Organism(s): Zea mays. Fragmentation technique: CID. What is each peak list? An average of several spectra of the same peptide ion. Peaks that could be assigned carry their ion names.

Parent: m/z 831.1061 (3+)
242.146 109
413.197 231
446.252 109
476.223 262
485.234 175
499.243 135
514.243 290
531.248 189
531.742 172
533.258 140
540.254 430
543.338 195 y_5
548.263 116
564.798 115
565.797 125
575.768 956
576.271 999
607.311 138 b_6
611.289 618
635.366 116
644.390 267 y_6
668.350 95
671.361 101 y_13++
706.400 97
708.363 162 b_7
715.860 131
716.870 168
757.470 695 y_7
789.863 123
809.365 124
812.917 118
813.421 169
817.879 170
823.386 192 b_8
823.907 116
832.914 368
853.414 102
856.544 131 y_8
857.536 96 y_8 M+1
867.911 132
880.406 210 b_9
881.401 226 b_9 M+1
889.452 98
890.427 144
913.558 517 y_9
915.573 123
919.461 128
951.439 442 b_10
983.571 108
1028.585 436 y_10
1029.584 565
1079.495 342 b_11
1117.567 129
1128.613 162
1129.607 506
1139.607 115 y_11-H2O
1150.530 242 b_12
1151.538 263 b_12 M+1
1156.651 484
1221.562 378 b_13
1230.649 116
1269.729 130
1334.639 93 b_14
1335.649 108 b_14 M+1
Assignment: LPPNANTDGAQAALQ[Deamidated]DGVLTVTVPK (prob. 0.90); else LPPNANTDGAQ[Deamidated]AALQDGVLTVTVPK (prob. 0.10)
Modified residues: deamidation on Q15
Calculated mass: 2490.2966 Da
Cleavages seen: 15 of 24